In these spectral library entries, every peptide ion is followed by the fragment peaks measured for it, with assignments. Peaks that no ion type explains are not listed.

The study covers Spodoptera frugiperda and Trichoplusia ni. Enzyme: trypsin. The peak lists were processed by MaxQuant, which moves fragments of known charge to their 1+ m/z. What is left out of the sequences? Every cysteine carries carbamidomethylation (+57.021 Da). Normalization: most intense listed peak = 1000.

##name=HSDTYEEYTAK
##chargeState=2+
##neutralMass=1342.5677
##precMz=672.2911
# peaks
[110.07,1000] H immonium
[129.10,271] y1-H2O
[130.09,160] y1-NH3
[136.08,273] Y immonium
[147.11,231] y1
[197.10,62] a2
[200.14,40] y2-H2O
[218.15,163] y2
[225.10,212] b2
[247.11,41] internal-TY-H2O
[259.09,33] internal-EE
[265.12,42] internal-TY
[319.20,116] y3
[340.12,49] b3
[358.14,23] b6-H2O++
[376.15,27] internal-TYE-H2O
[394.16,25] internal-TYE
[422.16,68] internal-YEE
[441.17,33] b4
[482.26,82] y4
[576.24,24] a5
[586.22,29] b5-H2O
[604.24,44] b5
[611.31,42] y5
[715.27,32] b6-H2O
[733.28,80] b6
[740.35,30] y6
[844.31,61] b7-H2O
[862.32,144] b7
[1004.46,32] y8
[1108.42,31] b9-H2O
[1119.48,36] y9
[1206.52,73] y10
Est. probability: 0.99

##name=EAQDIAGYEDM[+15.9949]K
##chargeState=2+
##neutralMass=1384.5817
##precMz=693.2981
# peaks
[129.07,151] internal-AG
[129.10,528] y1-H2O
[130.09,173] y1-NH3
[136.08,214] Y immonium
[147.11,303] y1
[173.09,293] a2
[183.08,508] b2-H2O
[193.10,90] internal-GY-CO
[200.10,257] internal-AQ
[201.09,174] b2
[201.12,151] internal-DI-CO
[221.09,81] internal-GY
[229.12,103] internal-DI
[230.15,337] y2-CH4SO
[244.09,552] internal-QD
[292.13,79] internal-AGY
[294.15,777] y2
[311.14,885] b3-H2O
[315.13,177] internal-AQD
[329.15,92] b3
[345.18,258] y3-CH4SO
[357.18,107] internal-QDI
[409.18,231] y3
[426.16,946] b4-H2O
[444.17,190] b4
[474.22,228] y4-CH4SO
[538.22,149] y4
[637.28,140] y5-CH4SO
[701.28,107] y5
[758.30,533] y6
[765.34,1000] y7-CH4SO
[829.34,657] y7
[878.43,220] y8-CH4SO
[942.43,337] y8
[993.45,257] y9-CH4SO
[1057.45,287] y9
[1167.50,75] y10-H2O
Est. probability: 0.99